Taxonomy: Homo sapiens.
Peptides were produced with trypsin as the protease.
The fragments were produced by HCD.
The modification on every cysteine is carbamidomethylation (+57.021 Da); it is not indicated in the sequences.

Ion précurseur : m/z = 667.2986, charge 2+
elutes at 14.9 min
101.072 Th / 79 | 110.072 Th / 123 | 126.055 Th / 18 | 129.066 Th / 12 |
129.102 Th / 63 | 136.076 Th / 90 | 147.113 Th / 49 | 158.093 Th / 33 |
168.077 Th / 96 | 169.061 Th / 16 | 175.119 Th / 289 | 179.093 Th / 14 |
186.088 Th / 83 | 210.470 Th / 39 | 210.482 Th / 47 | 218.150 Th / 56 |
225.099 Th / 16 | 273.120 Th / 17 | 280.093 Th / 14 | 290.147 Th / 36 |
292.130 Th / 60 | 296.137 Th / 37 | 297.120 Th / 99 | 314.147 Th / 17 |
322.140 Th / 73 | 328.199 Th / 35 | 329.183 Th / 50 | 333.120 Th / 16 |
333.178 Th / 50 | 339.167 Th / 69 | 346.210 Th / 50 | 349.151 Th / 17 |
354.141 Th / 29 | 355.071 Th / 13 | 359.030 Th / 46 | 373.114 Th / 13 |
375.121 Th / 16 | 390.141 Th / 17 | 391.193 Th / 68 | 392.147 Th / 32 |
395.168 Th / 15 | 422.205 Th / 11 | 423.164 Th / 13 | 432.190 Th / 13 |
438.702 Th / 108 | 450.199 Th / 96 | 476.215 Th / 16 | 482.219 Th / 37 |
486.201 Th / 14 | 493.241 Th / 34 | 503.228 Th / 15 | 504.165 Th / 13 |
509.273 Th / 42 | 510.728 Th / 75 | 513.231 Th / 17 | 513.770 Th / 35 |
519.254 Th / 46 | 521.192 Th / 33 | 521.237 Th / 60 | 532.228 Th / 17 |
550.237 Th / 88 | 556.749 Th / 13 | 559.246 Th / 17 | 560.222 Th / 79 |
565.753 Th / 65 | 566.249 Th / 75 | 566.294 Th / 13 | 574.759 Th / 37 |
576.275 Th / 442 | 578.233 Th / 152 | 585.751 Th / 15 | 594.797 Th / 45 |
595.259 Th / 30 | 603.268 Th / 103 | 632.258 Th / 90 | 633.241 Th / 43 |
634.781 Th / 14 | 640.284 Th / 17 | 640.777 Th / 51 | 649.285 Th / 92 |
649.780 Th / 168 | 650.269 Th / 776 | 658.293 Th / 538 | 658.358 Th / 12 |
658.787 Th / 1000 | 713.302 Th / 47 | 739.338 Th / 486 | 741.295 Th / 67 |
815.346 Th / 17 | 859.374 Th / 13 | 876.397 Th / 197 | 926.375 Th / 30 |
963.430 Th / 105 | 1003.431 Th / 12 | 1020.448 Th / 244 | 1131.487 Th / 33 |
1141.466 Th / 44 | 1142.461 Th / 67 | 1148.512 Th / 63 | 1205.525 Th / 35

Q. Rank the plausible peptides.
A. {"QGQGSHYGQTDR": "firm, 99%"}

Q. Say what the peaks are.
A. 175.119 is y1 | 290.147 is y2 | 391.193 is y3 | 519.254 is y4 | 576.275 is y5 | 739.338 is y6 | 876.397 is y7 | 438.702 is y7++ | 963.430 is y8 | 482.219 is y8++ | 1020.448 is y9 | 510.728 is y9++ | 1148.512 is y10 | 574.759 is y10++ | 1205.525 is y11 | 603.268 is y11++ | 186.088 is b2 | 314.147 is b3 | 595.259 is b6 | 815.346 is b8 | 273.120 is y2-NH3 | 559.246 is y5-NH3 | 859.374 is y7-NH3 | 1003.431 is y9-NH3 | 1131.487 is y10-NH3 | 565.753 is y10-H2O++ | 566.249 is y10-NH3++ | 168.077 is b2-H2O | 169.061 is b2-NH3 | 296.137 is b3-H2O | 297.120 is b3-NH3 | 354.141 is b4-NH3 | 578.233 is b6-NH3 | 741.295 is b7-NH3 | 926.375 is b9-NH3 | 1141.466 is b11-H2O | 1142.461 is b11-NH3 | 101.072 is a1 | 158.093 is a2 | 658.293 is precursor-H2O++ | 658.787 is precursor-NH3++ | 225.099 is internal SH | 349.151 is internal YGQ | 450.199 is internal YGQT | 110.072 is H immonium | 136.076 is Y immonium